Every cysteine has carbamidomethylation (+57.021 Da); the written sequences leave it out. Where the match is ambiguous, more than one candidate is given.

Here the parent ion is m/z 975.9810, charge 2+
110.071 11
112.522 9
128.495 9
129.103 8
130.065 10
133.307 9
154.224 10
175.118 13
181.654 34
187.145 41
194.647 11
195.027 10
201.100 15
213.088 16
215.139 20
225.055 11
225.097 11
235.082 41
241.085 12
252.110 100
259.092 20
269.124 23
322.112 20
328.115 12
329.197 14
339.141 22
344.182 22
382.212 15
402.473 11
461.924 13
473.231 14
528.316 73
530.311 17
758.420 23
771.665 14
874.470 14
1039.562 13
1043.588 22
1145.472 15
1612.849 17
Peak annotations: 175.118 is y1 +R, 329.197 is y3 +PG, 758.420 is y7, 1043.588 is y10 +ATI, 1612.849 is y15, 252.110 is b2 +NH, 339.141 is b3 +S, 235.082 is b2-NH3, 322.112 is b3-NH3, 328.115 is internal PDD, 110.071 is H immonium
Suggested sequence: NHSPDDIEATIQTISPGR [0.90]
Mods: none; Monoisotopic mass: 1949.9443 Da; Intensity explained: 37%; Cleavages seen: 6 of 17; Protein: Putative fatty-acid--CoA ligase fadD25 (fadD25, P9WQ45); Organism: Mycobacterium tuberculosis

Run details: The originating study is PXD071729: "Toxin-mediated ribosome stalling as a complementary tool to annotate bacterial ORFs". Sample organism: Mycobacterium tuberculosis H37Rv. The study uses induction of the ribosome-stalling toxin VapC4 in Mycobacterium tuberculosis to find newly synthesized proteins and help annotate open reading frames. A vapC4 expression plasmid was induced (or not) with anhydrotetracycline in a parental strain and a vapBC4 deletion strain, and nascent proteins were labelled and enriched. Proteolysis was carried out with trypsin. These spectra were measured on Orbitrap Eclipse.